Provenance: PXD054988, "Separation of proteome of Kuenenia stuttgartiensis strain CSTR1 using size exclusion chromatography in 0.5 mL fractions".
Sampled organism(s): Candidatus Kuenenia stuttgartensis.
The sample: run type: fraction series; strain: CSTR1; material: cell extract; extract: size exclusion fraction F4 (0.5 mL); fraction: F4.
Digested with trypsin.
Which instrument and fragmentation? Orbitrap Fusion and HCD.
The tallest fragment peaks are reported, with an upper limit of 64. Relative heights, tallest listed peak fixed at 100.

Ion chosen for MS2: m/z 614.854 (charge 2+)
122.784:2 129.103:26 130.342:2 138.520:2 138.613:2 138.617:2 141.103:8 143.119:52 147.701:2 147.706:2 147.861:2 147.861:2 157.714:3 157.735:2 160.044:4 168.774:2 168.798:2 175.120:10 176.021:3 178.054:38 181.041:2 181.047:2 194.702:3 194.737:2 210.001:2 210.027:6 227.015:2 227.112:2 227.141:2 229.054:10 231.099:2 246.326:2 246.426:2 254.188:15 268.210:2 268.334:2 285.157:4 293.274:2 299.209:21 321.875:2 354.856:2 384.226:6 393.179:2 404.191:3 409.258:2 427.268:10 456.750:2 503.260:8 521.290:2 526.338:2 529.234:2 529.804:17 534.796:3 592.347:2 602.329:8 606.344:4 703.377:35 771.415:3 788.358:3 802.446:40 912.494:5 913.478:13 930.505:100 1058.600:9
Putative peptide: [Carbamidomethyl]-LKQVTVVNDR
ID confidence: 0.85
PTMs: carbamidomethylation on the N-terminus | Molecular formula: C52H93N17O17 | Bonds covered: 8 of 9 | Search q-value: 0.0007 | Species: Kuenenia stuttgartiensis | Neutral mass: 1227.693 Da
Labelled peaks: a1 (143.119), y1 (175.120), b2 (299.209), y3 (404.191), b3-H2O (409.258), b3 (427.268), y8-H2O++ (456.750), y4 (503.260), y9-NH3++ (521.290), b4 (526.338), y9++ (529.804), y5 (602.329), parent-NH3++ (606.344), y6 (703.377), y7 (802.446), y8-H2O (912.494), y8-NH3 (913.478), y8 (930.505), y9 (1058.600)